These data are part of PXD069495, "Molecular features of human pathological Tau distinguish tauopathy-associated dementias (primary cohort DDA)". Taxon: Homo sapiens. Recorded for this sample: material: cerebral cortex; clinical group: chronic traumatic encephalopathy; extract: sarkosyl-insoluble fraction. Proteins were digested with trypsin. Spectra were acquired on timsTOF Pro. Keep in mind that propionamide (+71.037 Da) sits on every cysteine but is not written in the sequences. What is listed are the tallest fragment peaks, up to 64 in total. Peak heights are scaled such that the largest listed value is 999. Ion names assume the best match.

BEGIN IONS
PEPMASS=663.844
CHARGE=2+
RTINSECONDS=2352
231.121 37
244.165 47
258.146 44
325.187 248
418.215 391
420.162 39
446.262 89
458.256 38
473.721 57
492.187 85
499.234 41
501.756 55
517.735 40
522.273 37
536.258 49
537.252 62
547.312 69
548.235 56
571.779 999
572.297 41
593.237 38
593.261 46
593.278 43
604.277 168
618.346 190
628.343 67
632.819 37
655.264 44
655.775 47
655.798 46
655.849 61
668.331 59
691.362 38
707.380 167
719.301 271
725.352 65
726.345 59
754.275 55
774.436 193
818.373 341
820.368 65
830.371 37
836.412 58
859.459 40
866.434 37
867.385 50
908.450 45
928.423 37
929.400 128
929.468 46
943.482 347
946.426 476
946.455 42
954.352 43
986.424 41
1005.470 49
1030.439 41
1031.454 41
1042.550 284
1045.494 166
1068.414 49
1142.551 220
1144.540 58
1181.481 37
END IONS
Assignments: int(PVQ) (325.187), y3 (418.215), y8(2+) (473.721), y10(2+) (571.779), y5 (604.277), y6 (719.301), y7 (818.373), y8-18 (928.423), y8-17 (929.400), y8 (946.426), y9 (1045.494), y10 (1142.551)
Match: AIPVQVDGEPCK
Chance of being right: 99%
Competing matches: none
Mods: only the fixed ones
Elemental formula: C57H95N15O19S
Calculated mass: 1325.6649 Da
Bond coverage: 7 of 11
Species: Homo sapiens
Stretches of unproven order: A1-I2, G8-E9, P10-K12